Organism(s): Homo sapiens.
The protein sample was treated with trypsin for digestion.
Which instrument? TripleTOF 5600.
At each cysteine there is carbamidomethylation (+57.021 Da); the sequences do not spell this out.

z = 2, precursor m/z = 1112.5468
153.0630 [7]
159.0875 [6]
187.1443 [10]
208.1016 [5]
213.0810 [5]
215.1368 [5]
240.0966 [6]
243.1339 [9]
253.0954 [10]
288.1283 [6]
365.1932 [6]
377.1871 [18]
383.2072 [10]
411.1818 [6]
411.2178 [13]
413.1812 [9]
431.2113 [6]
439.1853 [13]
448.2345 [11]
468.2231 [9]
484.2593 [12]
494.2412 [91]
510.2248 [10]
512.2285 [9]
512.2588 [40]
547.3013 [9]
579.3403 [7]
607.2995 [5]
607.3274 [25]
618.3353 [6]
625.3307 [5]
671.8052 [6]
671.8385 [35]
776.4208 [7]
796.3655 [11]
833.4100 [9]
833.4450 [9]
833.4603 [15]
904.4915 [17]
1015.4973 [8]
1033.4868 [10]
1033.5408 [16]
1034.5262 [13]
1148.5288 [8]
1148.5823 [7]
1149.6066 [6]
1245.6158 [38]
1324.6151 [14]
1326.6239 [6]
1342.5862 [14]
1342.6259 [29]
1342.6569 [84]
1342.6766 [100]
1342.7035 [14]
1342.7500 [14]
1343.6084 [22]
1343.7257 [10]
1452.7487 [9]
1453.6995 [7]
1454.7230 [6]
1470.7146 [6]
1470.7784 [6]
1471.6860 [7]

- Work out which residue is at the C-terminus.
  R (arginine).

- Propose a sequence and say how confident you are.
  [-17.0265]-QIWTLEQPPDEAGSAAVCLR (high)

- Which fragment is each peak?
  b4-H2O (494.2412); y13 (1342.6569); b4 (512.2588); y12 (1245.6158); y13^2 (671.8385); b5-H2O (607.3274); y13-H2O (1324.6151); internal PPDE (439.1853); a4 (484.2593); y3 (448.2345); a3 (383.2072); internal PPDEA (510.2248); y8 (833.4450); y4 (547.3013); y10-H2O (1015.4973); y11 (1148.5288); y7 (776.4208); y14-NH3 (1453.6995); y5 (618.3353); y14 (1470.7146); y3-NH3 (431.2113); b5 (625.3307); b2-NH3 (208.1016)

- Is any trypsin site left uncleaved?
  None present.